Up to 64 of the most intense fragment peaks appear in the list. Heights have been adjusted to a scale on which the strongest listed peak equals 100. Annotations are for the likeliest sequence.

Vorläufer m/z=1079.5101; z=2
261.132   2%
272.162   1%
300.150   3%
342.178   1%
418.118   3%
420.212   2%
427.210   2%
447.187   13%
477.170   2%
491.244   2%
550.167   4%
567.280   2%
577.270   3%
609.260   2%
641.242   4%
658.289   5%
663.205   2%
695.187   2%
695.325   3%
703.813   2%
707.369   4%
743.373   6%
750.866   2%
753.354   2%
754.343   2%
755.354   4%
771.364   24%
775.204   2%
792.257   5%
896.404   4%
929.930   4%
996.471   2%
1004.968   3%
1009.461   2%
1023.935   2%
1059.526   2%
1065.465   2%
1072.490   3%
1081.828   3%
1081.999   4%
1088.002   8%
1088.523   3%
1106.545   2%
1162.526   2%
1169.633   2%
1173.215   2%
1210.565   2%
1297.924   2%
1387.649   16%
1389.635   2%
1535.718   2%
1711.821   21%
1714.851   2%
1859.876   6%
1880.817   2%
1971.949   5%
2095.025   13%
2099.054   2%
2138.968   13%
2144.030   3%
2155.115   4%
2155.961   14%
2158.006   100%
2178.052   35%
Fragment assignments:
* 1162.526 = y9
* 1387.649 = y11 +PQ
* 750.866 = y12++ +I
* 1711.821 = y14 +PN
* 929.930 = y15++ +M[+15.9949]
* 1971.949 = y16 +I
* 300.150 = b3 +GEI
* 447.187 = b4 +M[+15.9949]
* 658.289 = b6 +PN
* 771.364 = b7 +I
* 996.471 = b9 +PQ
* 707.369 = b7-CH4SO
* 753.354 = b7-H2O
* 754.343 = b7-NH3
* 272.162 = a3
* 743.373 = a7
* 2158.006 = precursor
Suggested sequence: GEIM[+15.9949]PNIPQMSAFW[+31.9898]YAVR, outside chance, 30% or GEIM[+15.9949]PNIPQM[+31.9898]SAFWYAVR, outside chance, 5%
These differ only in where the modification sits.

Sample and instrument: The specimen is from Mus musculus. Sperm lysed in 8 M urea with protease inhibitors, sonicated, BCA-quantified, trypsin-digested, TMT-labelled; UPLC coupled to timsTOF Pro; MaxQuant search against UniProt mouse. Sample details: material: sperm from caudal epididymis; time: 8 weeks old; multiplexed genotypes: Tmem232 knockout and wild type. Protein digestion was performed with trypsin. MS instrument: timsTOF Pro. These are deconvoluted peaks, so an ion of higher charge, the precursor included, can appear at its 1+ m/z.